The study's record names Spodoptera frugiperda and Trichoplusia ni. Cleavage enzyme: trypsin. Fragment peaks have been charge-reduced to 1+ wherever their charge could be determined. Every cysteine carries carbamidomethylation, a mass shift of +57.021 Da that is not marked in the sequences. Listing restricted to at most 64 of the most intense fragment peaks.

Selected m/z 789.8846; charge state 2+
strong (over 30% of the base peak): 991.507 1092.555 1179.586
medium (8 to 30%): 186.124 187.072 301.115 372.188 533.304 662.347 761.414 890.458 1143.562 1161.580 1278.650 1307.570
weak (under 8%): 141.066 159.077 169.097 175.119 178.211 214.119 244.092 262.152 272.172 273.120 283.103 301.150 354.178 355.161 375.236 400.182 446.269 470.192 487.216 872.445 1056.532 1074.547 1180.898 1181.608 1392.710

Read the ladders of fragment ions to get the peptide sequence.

Given a precursor m/z of 789.8846 and a charge of 2+, the neutral mass equals 1577.755 Da.

y series | from C-terminus | start H2O + H+ (19.018):
y1 175.119: +156.101 = R
y2 262.152: +87.033 = S
y3 375.236: +113.084 = L/I
y4 446.269: +71.033 = A
y5 533.304: +87.035 = S
y6 662.347: +129.043 = E
y7 761.414: +99.067 = V
y8 890.458: +129.044 = E
y9 991.507: +101.049 = T
y10 1092.555: +101.048 = T
y11 1179.586: +87.031 = S
y12 1278.650: +99.064 = V
y13 1392.710: +114.060 = N
Difference between MH+ and the last y ion: 186.05 = a gap that may be A + D, or E + G (this step gives no order)

b ions, from the N-terminus, starting at a proton (1.007):
b 187.072: +186.065 = a gap that may be W, or A + D, or E + G (this step gives no order)
b 301.115: +114.043 = N
b 400.182: +99.067 = V
b 487.216: +87.034 = S

Reading, N- to C-terminus: [gap 186.065]NVSTTEVESALSR (unresolved stretches are given as masses). I and L are not distinguished.

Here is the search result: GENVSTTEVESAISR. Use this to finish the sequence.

186.065 Da is GE, whose residues add up to 186.064.
Total: 1577.753 Da calculated, 1577.755 Da from the precursor.

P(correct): 0.99
Ion assignments: 159.077: a2, 175.119: y1, 186.124: internal NV-CO, 187.072: b2, 214.119: internal NV, 244.092: internal EN, 262.152: y2, 273.120: a3, 283.103: b3-H2O, 301.115: b3, 301.150: internal NVS, 372.188: a4, 375.236: y3, 400.182: b4, 446.269: y4, 470.192: b5-NH3, 487.216: b5, 533.304: y5, 662.347: y6, 761.414: y7, 872.445: y8-H2O, 890.458: y8, 991.507: y9, 1074.547: y10-H2O, 1092.555: y10, 1161.580: y11-H2O, 1179.586: y11, 1278.650: y12, 1392.710: y13